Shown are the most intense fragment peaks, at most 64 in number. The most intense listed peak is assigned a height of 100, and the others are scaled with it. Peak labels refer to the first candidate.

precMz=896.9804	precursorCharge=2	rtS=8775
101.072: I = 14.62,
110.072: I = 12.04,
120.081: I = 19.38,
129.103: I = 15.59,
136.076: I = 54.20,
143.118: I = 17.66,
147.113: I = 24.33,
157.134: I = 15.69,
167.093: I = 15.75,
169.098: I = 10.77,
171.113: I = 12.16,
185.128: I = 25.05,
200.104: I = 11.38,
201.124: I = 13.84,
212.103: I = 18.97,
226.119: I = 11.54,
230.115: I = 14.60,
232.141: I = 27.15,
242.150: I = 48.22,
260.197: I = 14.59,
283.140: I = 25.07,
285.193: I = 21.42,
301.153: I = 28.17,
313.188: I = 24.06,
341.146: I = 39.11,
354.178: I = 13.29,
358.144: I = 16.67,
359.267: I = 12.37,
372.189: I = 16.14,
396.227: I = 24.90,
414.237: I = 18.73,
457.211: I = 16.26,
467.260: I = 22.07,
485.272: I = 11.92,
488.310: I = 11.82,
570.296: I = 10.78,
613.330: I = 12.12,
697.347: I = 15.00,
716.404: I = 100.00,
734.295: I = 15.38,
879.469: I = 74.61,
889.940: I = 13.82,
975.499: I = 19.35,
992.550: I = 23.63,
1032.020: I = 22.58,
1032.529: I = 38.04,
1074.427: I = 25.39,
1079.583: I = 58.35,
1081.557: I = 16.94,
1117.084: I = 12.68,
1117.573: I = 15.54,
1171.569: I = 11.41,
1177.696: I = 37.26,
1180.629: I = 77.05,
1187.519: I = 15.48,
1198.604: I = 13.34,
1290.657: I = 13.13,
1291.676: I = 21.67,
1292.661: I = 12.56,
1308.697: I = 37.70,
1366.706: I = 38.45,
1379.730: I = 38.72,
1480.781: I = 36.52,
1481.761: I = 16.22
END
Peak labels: [(101.072, "imm. Q"), (129.103, "y1-H2O"), (136.076, "imm. Y"), (147.113, "y1"), (157.134, "a2"), (185.128, "b2"), (200.104, "int AQ"), (201.124, "int SI"), (212.103, "int QT-H2O"), (230.115, "int QT"), (242.150, "b3"), (260.197, "y2"), (283.140, "int TAQ-H2O"), (285.193, "a4"), (301.153, "int TAQ"), (313.188, "b4"), (358.144, "int PME"), (359.267, "y3"), (372.189, "int ATAQ"), (396.227, "b5-H2O"), (414.237, "b5"), (457.211, "int PMEV"), (467.260, "b6-H2O"), (485.272, "b6"), (488.310, "y4"), (570.296, "int PMEVL"), (613.330, "b7"), (697.347, "b8-NH3"), (716.404, "y6"), (879.469, "y7"), (992.550, "y8"), (1079.583, "y9"), (1180.629, "y10"), (1291.676, "y11-NH3"), (1308.697, "y11"), (1379.730, "y12"), (1480.781, "y13")]
Top candidate: LAGATAQTSIYPMEVLK - confident
Modified residues: none; Theoretical neutral mass: 1791.9441 Da; Explained intensity: 67%; Organism: Gallus gallus; Precursor neutral mass: 1791.946 Da; Cleavage: one end was not made by the enzyme; Residues whose order the peaks leave open: L1-A2, P12-M13

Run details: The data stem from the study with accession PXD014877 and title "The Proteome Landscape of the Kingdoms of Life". Sample details: organism: Gallus gallus; fraction: high-pH fraction 7. The enzyme used for digestion was trypsin. Instrument: Q Exactive; fragmentation: HCD.